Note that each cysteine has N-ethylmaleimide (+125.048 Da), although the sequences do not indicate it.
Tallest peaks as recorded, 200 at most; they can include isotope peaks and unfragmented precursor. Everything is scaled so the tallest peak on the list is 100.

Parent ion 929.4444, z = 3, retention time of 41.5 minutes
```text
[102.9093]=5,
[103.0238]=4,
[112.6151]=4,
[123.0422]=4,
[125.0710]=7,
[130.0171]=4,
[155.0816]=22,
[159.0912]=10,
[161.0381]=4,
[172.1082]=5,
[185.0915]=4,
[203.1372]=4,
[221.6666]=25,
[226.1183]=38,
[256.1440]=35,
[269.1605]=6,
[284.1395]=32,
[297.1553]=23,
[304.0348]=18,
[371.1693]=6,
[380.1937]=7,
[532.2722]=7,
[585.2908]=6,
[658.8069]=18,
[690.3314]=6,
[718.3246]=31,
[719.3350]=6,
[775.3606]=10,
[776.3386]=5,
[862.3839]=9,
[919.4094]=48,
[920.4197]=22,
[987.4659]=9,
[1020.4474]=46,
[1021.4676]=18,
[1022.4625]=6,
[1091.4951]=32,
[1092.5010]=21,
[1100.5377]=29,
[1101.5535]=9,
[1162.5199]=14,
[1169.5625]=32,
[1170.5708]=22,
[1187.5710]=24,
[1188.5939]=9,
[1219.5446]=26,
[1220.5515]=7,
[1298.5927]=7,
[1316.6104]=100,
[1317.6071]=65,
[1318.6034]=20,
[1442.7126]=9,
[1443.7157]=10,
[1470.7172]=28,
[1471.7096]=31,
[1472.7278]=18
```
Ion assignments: 1316.6104 [y14], 1317.6071 [y14 iso1], 919.4094 [y9], 1020.4474 [y10], 226.1183 [int PGA], 256.1440 [int PW-CO], 284.1395 [int PW], 1091.4951 [y11], 1169.5625 [b11-H2O], 1471.7096 [b13 iso1], 718.3246 [b6], 1100.5377 [b10], 1470.7172 [b13], 1219.5446 [y13], 1187.5710 [b11], 297.1553 [int PGAA], 155.0816 [int PG], 920.4197 [y9 iso1], 1170.5708 [b11-H2O iso1], 1092.5010 [y11 iso1], 1318.6034 [y14 iso2], 658.8069 [y14 2+], 1162.5199 [y12], 775.3606 [y7], 159.0912 [immonium W], 1443.7157 [a13 iso1], 1442.7126 [a13], 987.4659 [b9], 862.3839 [y8], 1220.5515 [y13 iso1], 532.2722 [y4], 1298.5927 [y14-H2O], 690.3314 [a6], 585.2908 [b11-H2O 2+], 371.1693 [int SPW], 185.0915 [int SP]
Top candidate: VETHNHPTAISPWPGAATGSGGEIRDE
Confidence: 99%
Formula: C119H180N36O42 | Mass error: +2.1 ppm | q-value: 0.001 | Source protein: Phosphoribosylformylglycinamidine synthase (purL, Q8XA46) | Residues: 293-319 | Organism: Escherichia coli | Specificity: one end was not made by the enzyme | Stretches of unproven order: V1-H6, P7-A9, P12-W13, G21-E23, I24-E27

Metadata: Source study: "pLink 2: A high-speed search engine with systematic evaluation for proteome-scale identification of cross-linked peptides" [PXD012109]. Species of origin: Escherichia coli. Recorded for this sample: material: periplasmic proteins; medium: M9 medium; mixed: unlabeled and 15N-labeled cells; fraction: 7. Cleaved with trypsin. The mass spectrometer used was Q Exactive, with HCD as the fragmentation method.